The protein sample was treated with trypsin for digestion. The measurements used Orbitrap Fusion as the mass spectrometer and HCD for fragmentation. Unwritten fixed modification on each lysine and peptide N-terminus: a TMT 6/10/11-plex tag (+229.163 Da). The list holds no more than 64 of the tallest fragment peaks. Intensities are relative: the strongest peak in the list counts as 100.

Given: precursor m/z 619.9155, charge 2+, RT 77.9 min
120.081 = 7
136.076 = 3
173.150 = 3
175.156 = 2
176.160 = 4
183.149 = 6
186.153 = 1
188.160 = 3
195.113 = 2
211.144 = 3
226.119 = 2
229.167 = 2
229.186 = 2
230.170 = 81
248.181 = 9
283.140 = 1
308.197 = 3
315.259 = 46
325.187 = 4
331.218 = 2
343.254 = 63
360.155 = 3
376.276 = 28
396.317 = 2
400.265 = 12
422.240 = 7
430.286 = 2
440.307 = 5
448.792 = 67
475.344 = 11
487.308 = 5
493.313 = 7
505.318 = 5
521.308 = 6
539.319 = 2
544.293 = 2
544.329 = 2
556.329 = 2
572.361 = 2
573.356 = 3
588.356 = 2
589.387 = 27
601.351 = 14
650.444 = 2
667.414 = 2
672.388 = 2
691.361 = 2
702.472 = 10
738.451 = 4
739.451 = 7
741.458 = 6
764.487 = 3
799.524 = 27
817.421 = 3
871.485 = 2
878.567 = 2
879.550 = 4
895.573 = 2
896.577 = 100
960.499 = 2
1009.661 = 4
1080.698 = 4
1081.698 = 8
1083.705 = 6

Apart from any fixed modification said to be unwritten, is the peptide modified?
No reportable modification.

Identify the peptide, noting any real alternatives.
LPPINVK
Confidence: 0.99

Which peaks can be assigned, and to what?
[(376.276, "y1"), (475.344, "y2"), (589.387, "y3"), (702.472, "y4"), (799.524, "y5"), (400.265, "y5 2+"), (896.577, "y6"), (448.792, "y6 2+"), (343.254, "b1"), (440.307, "b2"), (650.444, "b4"), (764.487, "b5"), (572.361, "y3-NH3"), (879.550, "y6-NH3"), (315.259, "a1"), (183.149, "internal PI-CO"), (195.113, "internal PP"), (211.144, "internal PI"), (308.197, "internal PPI"), (325.187, "internal PIN"), (422.240, "internal PPIN"), (521.308, "internal PPINV"), (230.170, "intact tag")]

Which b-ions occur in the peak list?
b1, b2, b4 and b5.

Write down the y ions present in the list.
y1, y2, y3, y4, y5 and y6.